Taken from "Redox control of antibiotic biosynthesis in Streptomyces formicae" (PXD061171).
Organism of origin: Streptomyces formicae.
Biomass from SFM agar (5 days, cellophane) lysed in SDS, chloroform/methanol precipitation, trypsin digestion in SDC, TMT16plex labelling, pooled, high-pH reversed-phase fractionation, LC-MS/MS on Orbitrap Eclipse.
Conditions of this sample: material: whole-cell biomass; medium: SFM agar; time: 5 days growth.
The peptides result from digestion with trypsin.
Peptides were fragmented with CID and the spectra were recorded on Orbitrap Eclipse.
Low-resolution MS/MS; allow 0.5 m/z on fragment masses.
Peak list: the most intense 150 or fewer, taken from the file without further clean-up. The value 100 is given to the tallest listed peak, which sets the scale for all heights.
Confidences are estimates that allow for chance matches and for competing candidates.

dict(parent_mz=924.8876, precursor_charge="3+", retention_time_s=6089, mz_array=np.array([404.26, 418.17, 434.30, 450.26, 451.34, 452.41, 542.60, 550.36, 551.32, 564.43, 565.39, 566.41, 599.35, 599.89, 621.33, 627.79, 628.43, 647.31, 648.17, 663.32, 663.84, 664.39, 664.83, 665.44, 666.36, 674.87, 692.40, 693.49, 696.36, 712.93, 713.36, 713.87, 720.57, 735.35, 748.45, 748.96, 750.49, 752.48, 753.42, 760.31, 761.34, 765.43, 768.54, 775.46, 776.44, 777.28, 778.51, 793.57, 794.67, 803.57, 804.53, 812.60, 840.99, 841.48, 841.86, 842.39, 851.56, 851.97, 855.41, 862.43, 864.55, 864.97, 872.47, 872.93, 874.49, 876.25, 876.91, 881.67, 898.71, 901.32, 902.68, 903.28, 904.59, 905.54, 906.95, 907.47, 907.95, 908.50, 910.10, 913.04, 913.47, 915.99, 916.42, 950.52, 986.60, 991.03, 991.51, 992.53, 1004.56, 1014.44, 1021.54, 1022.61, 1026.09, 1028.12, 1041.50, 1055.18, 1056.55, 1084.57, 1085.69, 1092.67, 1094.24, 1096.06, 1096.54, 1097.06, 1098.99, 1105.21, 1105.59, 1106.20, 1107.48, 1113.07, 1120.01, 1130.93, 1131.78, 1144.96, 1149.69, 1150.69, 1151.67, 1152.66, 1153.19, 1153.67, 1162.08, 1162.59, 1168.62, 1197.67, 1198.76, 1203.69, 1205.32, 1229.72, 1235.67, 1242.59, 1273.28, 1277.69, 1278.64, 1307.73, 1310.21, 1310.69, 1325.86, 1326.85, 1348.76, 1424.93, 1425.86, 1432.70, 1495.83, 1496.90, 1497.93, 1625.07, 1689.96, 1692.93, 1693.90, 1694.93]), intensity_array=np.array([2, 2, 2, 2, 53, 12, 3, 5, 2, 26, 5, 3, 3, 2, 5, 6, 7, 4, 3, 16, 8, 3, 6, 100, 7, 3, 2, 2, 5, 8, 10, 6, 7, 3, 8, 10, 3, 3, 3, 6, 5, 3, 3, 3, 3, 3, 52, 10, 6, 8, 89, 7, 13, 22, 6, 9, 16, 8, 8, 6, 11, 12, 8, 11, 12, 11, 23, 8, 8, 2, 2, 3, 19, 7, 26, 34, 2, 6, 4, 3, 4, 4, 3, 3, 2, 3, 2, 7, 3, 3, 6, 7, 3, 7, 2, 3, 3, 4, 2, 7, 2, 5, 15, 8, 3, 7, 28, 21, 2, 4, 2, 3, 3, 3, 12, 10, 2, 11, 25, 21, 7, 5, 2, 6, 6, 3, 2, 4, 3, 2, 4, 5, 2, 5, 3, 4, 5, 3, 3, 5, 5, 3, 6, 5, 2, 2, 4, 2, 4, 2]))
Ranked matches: {"[TMTpro]-LSGLQAPLLGAVAQGAVEQTLK[TMTpro]": 0.99}
Mods: a TMTpro tag on the N-terminus and a TMTpro tag on K22
Error: +0.1 ppm
Bond coverage: 13 of 21
Protein: DUF5304 domain-containing protein (KY5_2112c, A0A291Q5Q9)
Taxon: Streptomyces formicae
Measured neutral mass: 2771.641 Da
Peaks accounted for: 451.34 (y1), 452.41 (y1 13C), 564.43 (y2), 565.39 (y2 13C), 663.32 (b11++), 665.44 (y3), 666.36 (y3 13C), 713.36 (b12++), 748.45 (b13++), 793.57 (y4), 794.67 (y4 13C), 803.57 (b5 or b14-H2O++), 841.48 (b15++), 874.49 (b6), 876.91 (b16++), 904.59 (y5-H2O), 1021.54 (y6), 1092.67 (y7), 1105.59 (b20++), 1106.20 (y19++), 1149.69 (y8), 1150.69 (y8 13C), 1152.66 (b21-H2O++), 1197.67 (b9), 1198.76 (b9 13C), 1277.69 (y9), 1278.64 (y9 13C), 1325.86 (b11), 1326.85 (b11 13C), 1348.76 (y10), 1424.93 (b12), 1425.86 (b12 13C), 1495.83 (b13), 1496.90 (b13 13C)